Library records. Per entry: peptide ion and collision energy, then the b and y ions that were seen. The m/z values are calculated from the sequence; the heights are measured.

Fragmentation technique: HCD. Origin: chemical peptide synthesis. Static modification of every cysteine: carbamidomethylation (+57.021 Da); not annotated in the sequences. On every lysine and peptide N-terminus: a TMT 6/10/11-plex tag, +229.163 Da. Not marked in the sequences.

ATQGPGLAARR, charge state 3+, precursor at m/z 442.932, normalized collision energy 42
175.12	1.00 <y1>
237.15	0.05 <y4(2+)>
293.69	0.08 <y5(2+)>
301.21	0.39 <b1>
370.73	0.18 <y7(2+)>
399.24	0.16 <y8(2+)>
402.26	0.59 <b2>
473.29	0.13 <y4>
513.79	0.12 <y10(2+)>
530.31	0.41 <b3>
576.84	0.07 <b10(2+)>
587.34	0.71 <b4>
643.40	0.10 <y6>
741.41	0.25 <b6>
797.47	0.08 <y8>

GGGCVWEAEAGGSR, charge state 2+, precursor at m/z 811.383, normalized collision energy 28
175.12	0.32 <y1>
287.19	0.17 <b1>
344.21	0.12 <b2>
376.19	0.18 <y4>
401.23	0.11 <b3>
447.23	1.00 <y5>
561.27	0.33 <b4>
576.27	0.15 <y6>
647.31	0.76 <y7>
660.33	0.69 <b5>
776.35	0.26 <y8>
846.41	0.37 <b6>
962.43	0.29 <y9>
975.46	0.56 <b7>
1046.49	0.18 <b8>
1061.50	0.11 <y10>
1175.54	0.38 <b9>
1246.57	0.14 <b10>
1278.55	0.06 <y12>
1303.59	0.07 <b11>
1335.57	0.11 <y13>
1447.65	0.08 <b13>

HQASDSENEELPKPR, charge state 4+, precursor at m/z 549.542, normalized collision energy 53
175.12	0.13 <y1>
184.12	0.25 <b1(2+)>
248.15	0.38 <b2(2+)>
272.17	0.16 <y2>
283.67	0.06 <b3(2+)>
327.18	0.02 <b4(2+)>
363.74	0.15 <y4(2+)>
367.23	1.00 <b1>
384.70	0.03 <b5(2+)>
420.29	0.07 <y5(2+)>
484.81	0.02 <y6(2+)>
495.29	0.16 <b2>
549.33	0.01 <y7(2+)>
566.32	0.04 <b3>
653.36	0.01 <b4>
726.48	0.08 <y4>
768.38	0.03 <b5>
839.57	0.03 <y5>
968.61	0.01 <y6>